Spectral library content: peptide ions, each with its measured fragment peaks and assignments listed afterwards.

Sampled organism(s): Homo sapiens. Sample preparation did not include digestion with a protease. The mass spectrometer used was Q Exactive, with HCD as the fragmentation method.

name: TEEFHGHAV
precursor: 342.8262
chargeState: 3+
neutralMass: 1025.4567
msms:
  - mz: 72.081
    intensity: 262
    ion: "imm(V)"
  - mz: 74.061
    intensity: 237
    ion: "a1"
  - mz: 84.045
    intensity: 301
    ion: "imm(E-H2O)"
  - mz: 84.081
    intensity: 116
  - mz: 86.097
    intensity: 999
  - mz: 87.045
    intensity: 510
  - mz: 89.060
    intensity: 65
  - mz: 102.055
    intensity: 130
    ion: "imm(E)"
  - mz: 104.071
    intensity: 83
  - mz: 110.072
    intensity: 114
    ion: "imm(H)"
  - mz: 113.060
    intensity: 52
  - mz: 117.091
    intensity: 32
  - mz: 118.087
    intensity: 74
    ion: "y1"
  - mz: 119.049
    intensity: 39
  - mz: 120.081
    intensity: 98
    ion: "imm(F)"
  - mz: 122.081
    intensity: 95
  - mz: 129.102
    intensity: 356
  - mz: 131.070
    intensity: 264
  - mz: 132.102
    intensity: 135
  - mz: 133.086
    intensity: 52
  - mz: 136.076
    intensity: 361
  - mz: 141.066
    intensity: 73
  - mz: 147.044
    intensity: 34
  - mz: 159.077
    intensity: 102
  - mz: 175.097
    intensity: 106
  - mz: 185.091
    intensity: 35
  - mz: 187.071
    intensity: 46
  - mz: 189.123
    intensity: 49
    ion: "y2"
  - mz: 201.110
    intensity: 45
  - mz: 203.103
    intensity: 75
    ion: "a2"
  - mz: 213.087
    intensity: 44
    ion: "b2-H2O"
  - mz: 219.123
    intensity: 206
  - mz: 226.155
    intensity: 186
  - mz: 231.095
    intensity: 58
    ion: "b2"
  - mz: 241.082
    intensity: 54
  - mz: 249.123
    intensity: 55
  - mz: 257.670
    intensity: 37
  - mz: 260.113
    intensity: 176
  - mz: 260.634
    intensity: 35
    ion: "y5++"
  - mz: 265.119
    intensity: 36
  - mz: 307.175
    intensity: 150
  - mz: 328.210
    intensity: 235
  - mz: 346.151
    intensity: 35
  - mz: 360.148
    intensity: 44
  - mz: 366.723
    intensity: 41
  - mz: 378.226
    intensity: 47
  - mz: 383.202
    intensity: 36
    ion: "y4"
  - mz: 384.754
    intensity: 32
  - mz: 389.684
    intensity: 47
    ion: "y7-H2O++"
  - mz: 391.182
    intensity: 80
  - mz: 403.232
    intensity: 43
  - mz: 404.672
    intensity: 34
  - mz: 413.195
    intensity: 141
  - mz: 422.248
    intensity: 112
  - mz: 422.744
    intensity: 32
  - mz: 430.266
    intensity: 150
  - mz: 448.716
    intensity: 40
  - mz: 449.746
    intensity: 95
  - mz: 454.207
    intensity: 96
    ion: "y8-H2O++"
  - mz: 514.334
    intensity: 71
  - mz: 516.314
    intensity: 57
  - mz: 644.408
    intensity: 68
  - mz: 667.327
    intensity: 37
    ion: "y6"
  - mz: 781.354
    intensity: 46
Conf.: 0.99